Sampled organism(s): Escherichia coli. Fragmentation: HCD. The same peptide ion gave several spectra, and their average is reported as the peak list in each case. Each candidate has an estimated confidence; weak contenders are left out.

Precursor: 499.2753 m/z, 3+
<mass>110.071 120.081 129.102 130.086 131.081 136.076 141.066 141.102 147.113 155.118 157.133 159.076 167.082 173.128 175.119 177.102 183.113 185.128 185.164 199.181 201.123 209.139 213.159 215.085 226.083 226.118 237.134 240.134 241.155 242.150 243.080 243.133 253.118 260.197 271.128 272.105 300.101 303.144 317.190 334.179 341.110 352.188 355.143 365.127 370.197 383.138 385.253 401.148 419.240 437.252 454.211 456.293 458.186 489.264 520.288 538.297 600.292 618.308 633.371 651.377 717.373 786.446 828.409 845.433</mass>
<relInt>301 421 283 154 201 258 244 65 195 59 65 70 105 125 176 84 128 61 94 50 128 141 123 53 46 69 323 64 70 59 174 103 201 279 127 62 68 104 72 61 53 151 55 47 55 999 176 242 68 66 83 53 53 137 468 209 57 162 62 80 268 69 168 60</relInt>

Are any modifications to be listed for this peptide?
No, none to report.

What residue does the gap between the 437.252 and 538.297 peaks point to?
Observed 101.045, residue mass 101.048, matched to threonine (T).

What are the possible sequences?
HVSLTLQVENDLK
Confidence: 0.99

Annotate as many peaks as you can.
y1+ (147.11), y2+ (260.20), y4+ (489.26), y5+ (618.31), y6+ (717.37), y7+ (845.43), b2+ (237.13), b4+ (437.25), b5+ (538.30), b6+ (651.38), y1-H2O+ (129.10), y1-NH3+ (130.09), y5-H2O+ (600.29), y7-NH3+ (828.41), b4-H2O+ (419.24), b5-H2O+ (520.29), b6-H2O+ (633.37), b6-H2O++ (317.19), a2+ (209.14), int. VEND (458.19), H immonium (110.07)

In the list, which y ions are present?
y1, y2, y4, y5, y6 and y7.

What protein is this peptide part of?
HTH-type transcriptional regulator McbR (mcbR, P76114), residues 9 to 21.